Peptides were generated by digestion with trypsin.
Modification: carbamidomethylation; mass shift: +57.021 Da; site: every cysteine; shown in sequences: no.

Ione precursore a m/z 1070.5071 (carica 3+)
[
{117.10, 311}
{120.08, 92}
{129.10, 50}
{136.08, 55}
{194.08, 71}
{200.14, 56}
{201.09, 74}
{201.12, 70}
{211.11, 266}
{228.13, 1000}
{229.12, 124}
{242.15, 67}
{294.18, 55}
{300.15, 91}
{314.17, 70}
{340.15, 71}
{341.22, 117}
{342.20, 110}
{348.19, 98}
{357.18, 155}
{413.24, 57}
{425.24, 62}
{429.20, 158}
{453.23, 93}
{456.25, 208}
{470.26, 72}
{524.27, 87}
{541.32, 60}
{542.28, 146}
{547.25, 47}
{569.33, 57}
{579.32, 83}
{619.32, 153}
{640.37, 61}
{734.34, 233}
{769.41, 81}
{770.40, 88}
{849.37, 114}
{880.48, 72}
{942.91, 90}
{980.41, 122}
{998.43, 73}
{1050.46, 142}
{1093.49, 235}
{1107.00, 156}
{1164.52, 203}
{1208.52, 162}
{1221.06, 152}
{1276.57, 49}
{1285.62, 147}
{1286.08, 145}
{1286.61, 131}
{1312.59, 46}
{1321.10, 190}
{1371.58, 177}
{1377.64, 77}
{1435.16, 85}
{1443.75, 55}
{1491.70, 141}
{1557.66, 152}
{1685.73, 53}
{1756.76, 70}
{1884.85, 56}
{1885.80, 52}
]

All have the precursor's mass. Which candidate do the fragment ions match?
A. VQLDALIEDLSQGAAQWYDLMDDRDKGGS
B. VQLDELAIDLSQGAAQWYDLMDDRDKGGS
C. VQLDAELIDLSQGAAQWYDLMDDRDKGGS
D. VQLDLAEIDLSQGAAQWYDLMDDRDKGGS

D. Per candidate, the matched b and y ions number 24 for A, 25 for B, 25 for C and 27 for D.

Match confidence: 99%
What each peak is: 136.08 imm. Y, 200.14 a2, 201.09 AE internal, 201.12 LS internal, 211.11 b2-17, 228.13 b2, 229.12 LD internal, 242.15 QL internal, 300.15 DLA internal, 314.17 LAE internal, 341.22 b3, 342.20 LDL internal, 348.19 y4, 357.18 QLD internal, 429.20 DLAE internal, 456.25 b4, 470.26 QLDL internal, 547.25 y10^2, 569.33 b5, 619.32 y6, 640.37 b6, 734.34 y7, 769.41 b7, 849.37 y8, 942.91 y17^2, 980.41 y9, 998.43 y18-17^2, 1050.46 y19^2, 1093.49 y10, 1107.00 y20^2, 1164.52 y21^2, 1208.52 y11, 1221.06 y22^2, 1276.57 y23-18^2, 1312.59 y24-17^2, 1321.10 y24^2, 1371.58 y12, 1377.64 y25^2, 1435.16 y26^2, 1491.70 y27^2, 1557.66 y13, 1685.73 y14, 1756.76 y15